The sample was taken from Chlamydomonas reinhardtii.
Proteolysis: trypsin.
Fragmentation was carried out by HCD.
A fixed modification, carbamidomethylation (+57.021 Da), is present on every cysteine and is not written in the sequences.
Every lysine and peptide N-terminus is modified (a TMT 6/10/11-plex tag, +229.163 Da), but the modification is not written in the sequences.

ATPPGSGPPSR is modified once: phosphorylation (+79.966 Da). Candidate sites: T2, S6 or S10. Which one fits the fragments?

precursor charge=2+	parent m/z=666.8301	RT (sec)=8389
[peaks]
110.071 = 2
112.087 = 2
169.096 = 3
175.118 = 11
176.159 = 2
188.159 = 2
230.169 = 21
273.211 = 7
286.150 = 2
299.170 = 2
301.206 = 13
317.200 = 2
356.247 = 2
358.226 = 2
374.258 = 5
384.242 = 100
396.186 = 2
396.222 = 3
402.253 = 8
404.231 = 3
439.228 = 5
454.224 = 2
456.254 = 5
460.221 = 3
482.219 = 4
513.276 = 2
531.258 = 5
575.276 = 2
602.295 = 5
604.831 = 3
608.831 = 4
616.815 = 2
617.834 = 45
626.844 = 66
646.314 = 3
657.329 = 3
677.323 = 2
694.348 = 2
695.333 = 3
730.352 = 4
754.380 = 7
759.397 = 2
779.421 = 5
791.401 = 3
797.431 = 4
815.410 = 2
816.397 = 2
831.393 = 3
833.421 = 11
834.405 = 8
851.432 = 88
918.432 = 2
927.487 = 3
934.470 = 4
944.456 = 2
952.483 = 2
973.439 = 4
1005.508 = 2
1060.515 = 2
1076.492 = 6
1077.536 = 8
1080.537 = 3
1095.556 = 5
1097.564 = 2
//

When tested against b2+ at 482.219, y8+ at 754.380 and y9+ at 851.432, the placement at T2 holds and the placement at S6 does not. The ion evidence from y4+ at 456.254, y8+ at 754.380 and y9+ at 851.432 matches a modified T2 and not a modification on S10. The modified site is T2, giving AT[Phospho]PPGSGPPSR.

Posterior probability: 99%
Matched peaks: 175.118 = y1+, 456.254 = y4+, 513.276 = y5+, 657.329 = y7+, 754.380 = y8+, 851.432 = y9+, 301.206 = b1+, 482.219 = b2+, 439.228 = y4-NH3+, 833.421 = y9-H2O+, 834.405 = y9-NH3+, 934.470 = y10-H3PO4+, 384.242 = b2-H3PO4+, 779.421 = b7-H3PO4+, 273.211 = a1+, 454.224 = a2+, 617.834 = precursor-H3PO4++, 396.186 = int. PPGSG, 112.087 = Imm-R-NH3, 230.169 = whole tag